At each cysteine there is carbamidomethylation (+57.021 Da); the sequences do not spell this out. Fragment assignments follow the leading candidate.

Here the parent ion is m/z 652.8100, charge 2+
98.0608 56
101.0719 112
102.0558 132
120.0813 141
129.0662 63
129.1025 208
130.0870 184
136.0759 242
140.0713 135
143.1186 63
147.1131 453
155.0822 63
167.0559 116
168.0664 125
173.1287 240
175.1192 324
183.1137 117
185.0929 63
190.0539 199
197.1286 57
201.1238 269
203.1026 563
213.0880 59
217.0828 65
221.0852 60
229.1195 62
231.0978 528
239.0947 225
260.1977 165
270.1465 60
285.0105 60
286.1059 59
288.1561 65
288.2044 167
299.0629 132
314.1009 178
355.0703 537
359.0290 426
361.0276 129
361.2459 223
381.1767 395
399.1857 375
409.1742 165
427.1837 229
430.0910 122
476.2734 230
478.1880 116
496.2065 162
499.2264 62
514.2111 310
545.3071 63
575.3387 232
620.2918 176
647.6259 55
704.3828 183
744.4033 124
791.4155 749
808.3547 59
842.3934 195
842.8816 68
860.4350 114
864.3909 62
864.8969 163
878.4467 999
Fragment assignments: 147.11 [y1 +K] | 260.20 [y2 +L] | 361.25 [y3 +T] | 476.27 [y4 +D] | 575.34 [y5 +V] | 704.38 [y6 +E] | 791.42 [y7 +S] | 878.45 [y8 +S] | 314.10 [b3 +(pyro)-QDS] | 427.18 [b4 +L] | 514.21 [b5 +S] | 129.10 [y1-18] | 130.09 [y1-17] | 860.44 [y8-18] | 409.17 [b4-18] | 496.21 [b5-18] | 286.11 [a3] | 399.19 [a4] | 270.15 [int SLS-18] | 288.16 [int SLS] | 101.07 [imm. Q] | 102.06 [imm. E]
First choice: (pyro)-QDSLSSEVDTLK
Confidence in the match: 99%
Runners-up: none found
Modifications: cyclisation to pyroglutamate on the N-terminus; Calculated mass: 1303.6143 Da; From protein: Golgin subfamily A member 3 (GOLGA3, Q08378); Species: Homo sapiens; Precursor neutral mass: 1303.605 Da; Residues the ladder does not order: Q1-S3

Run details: The sample material stems from Homo sapiens. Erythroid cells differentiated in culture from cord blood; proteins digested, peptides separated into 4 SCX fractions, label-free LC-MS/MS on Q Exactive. Experimental condition: material: erythroid cells differentiated from umbilical cord blood; fraction: SCX fraction 1; method: label-free, Q Exactive. Digestion enzyme: trypsin. Fragmentation = HCD.